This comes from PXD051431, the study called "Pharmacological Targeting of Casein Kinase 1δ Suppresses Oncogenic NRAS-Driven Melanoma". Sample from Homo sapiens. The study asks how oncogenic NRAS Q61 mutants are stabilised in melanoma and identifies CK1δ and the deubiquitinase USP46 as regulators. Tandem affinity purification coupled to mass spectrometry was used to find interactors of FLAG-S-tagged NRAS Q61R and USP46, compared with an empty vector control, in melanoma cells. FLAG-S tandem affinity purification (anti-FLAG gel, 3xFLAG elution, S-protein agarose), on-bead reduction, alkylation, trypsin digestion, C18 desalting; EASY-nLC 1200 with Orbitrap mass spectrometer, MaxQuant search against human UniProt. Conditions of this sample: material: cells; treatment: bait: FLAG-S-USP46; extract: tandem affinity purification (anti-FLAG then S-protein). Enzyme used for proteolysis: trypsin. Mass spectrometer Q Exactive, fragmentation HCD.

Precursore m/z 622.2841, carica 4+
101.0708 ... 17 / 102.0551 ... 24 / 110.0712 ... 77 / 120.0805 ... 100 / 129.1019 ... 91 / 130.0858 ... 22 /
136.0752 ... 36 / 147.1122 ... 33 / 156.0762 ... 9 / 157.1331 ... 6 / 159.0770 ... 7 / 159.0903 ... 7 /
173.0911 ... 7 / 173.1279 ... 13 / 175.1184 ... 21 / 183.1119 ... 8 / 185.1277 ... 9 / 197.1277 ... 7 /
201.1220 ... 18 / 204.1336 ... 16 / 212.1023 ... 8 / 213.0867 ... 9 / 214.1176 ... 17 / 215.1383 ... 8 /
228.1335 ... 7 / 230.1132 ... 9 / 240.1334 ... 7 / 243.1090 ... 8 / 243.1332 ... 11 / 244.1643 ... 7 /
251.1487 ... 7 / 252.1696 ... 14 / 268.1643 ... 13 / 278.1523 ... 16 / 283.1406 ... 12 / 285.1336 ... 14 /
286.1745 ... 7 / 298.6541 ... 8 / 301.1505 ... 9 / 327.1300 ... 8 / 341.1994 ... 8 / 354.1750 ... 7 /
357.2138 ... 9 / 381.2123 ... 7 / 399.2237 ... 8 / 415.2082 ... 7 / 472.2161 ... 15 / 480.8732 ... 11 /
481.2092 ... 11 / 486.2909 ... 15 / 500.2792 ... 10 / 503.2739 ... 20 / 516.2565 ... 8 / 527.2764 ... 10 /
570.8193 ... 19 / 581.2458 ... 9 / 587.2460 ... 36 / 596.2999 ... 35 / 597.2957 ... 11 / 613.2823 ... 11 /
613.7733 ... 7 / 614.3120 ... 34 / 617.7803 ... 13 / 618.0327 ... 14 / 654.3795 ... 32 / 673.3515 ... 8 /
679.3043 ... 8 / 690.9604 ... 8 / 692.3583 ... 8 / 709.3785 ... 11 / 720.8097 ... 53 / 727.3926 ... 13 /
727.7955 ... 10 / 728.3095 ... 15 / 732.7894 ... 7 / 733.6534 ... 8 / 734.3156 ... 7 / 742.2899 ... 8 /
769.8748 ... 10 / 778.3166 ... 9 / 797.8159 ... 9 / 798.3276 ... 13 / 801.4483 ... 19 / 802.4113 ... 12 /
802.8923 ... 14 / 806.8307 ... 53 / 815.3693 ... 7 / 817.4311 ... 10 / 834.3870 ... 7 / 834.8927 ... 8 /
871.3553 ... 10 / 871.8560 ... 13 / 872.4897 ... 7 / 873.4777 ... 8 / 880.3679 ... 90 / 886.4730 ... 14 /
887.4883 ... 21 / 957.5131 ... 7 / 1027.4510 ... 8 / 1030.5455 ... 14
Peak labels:
y1: 147.11
y2: 278.15
y3: 415.21
y4: 516.26
y11++: 720.81
y11+++: 480.87
y12++: 778.32
y13++: 806.83
y14++: 880.37
y14+++: 587.25
b3: 399.22
b4: 527.28
b5: 614.31
b6: 727.39
y1-H2O: 129.10
y1-NH3: 130.09
y13-H2O++: 797.82
y13-NH3++: 798.33
y14-H2O++: 871.36
y14-NH3++: 871.86
b2-H2O: 252.17
b3-H2O: 381.21
b5-H2O: 596.30
b5-H2O++: 298.65
b6-H2O: 709.38
b17-H2O++: 1027.45
p-H2O++++: 617.78
p-NH3++++: 618.03
internal SI-CO: 173.13
internal SI-H2O: 183.11
internal SI: 201.12
imm(Q): 101.07
imm(E): 102.06
imm(H): 110.07
imm(F): 120.08
y11+++ M+1: 481.21
Call: (+27.99)-LKEQSIFGDHRDEEEETHMK
Reliability: likely, 80%